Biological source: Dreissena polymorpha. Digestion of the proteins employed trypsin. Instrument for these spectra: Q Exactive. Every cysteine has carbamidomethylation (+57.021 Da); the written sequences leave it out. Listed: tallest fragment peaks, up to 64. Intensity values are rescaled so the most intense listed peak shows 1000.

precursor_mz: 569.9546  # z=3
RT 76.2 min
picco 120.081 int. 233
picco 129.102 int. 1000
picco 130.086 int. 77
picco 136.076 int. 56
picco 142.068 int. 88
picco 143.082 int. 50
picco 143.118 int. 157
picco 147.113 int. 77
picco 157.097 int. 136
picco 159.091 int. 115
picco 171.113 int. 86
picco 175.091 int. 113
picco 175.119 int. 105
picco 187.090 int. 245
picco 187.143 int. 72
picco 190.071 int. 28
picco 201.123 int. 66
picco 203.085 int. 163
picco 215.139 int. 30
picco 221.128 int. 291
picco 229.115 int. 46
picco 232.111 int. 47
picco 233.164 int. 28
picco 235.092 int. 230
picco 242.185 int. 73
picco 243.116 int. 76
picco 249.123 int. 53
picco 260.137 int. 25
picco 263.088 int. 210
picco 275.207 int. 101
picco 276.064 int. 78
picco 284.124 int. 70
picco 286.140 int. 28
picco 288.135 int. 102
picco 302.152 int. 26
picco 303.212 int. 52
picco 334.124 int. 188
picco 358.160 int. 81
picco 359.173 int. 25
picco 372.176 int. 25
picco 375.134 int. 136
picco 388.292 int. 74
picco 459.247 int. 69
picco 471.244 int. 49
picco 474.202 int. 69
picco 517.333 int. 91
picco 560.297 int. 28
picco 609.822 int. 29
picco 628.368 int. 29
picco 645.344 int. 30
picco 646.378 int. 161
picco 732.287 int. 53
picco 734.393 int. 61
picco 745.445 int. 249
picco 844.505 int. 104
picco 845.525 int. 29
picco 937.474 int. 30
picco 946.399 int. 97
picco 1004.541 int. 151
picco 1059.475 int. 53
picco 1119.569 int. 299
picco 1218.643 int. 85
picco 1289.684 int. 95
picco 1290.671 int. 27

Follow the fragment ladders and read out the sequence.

Precursor record: m/z 569.9546 | charge 3+ | neutral mass 1706.842 Da.

Here is the y series, read from the C-terminus and starting from water plus a proton (19.018):
y1 147.113: +128.095 = K
y2 275.207: +128.094 = K
y3 388.292: +113.085 = L/I
y4 517.333: +129.041 = E
y5 646.378: +129.045 = E
y6 745.445: +99.067 = V
y7 844.505: +99.060 = V
y8 1004.541: +160.036 = C(+57.02)
y9 1119.569: +115.028 = D
y10 1218.643: +99.074 = V
y11 1289.684: +71.041 = A
Difference between MH+ and the last y ion: 418.17 = a gap, not read here

Beginning at a proton (1.007), read the b ions from the N-terminus:
b? 157.097: +156.090 = a gap consistent with R, or G + V
b? 288.135: +131.038 = M

From b 288.135, y 1289.684 and the neutral mass: 131.04 = M

Result: (156.090 Da)MMAVDCVVEELKK, incomplete where a mass is shown. Each L may be isoleucine.

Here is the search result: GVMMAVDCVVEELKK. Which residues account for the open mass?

GV accounts for the 156.090 gap (calc. 156.090).
Total: 1706.841 Da calculated, 1706.842 Da from the precursor.

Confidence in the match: 0.99
Fragment annotation: a2 = 129.10, y1-NH3 = 130.09, internal-AV-CO = 143.12, y1 = 147.11, b2 = 157.10, internal-AV = 171.11, internal-MA-CO = 175.09, internal-MA = 203.09, internal-MM-CO = 235.09, internal-LK = 242.19, internal-MM = 263.09, y2 = 275.21, internal-DC = 276.06, internal-AVD = 286.14, b3 = 288.14, internal-MAV = 302.15, internal-MMA = 334.12, internal-VEE = 358.16, internal-CVV = 359.17, internal-EEL = 372.18, internal-VDC = 375.13, y3 = 388.29, internal-VEEL = 471.24, internal-VDCV = 474.20, y4 = 517.33, y10²⁺ = 609.82, y5-H2O = 628.37, y11²⁺ = 645.34, y5 = 646.38, y6 = 745.45, y7 = 844.51, y8 = 1004.54, y9 = 1119.57, y10 = 1218.64, y11 = 1289.68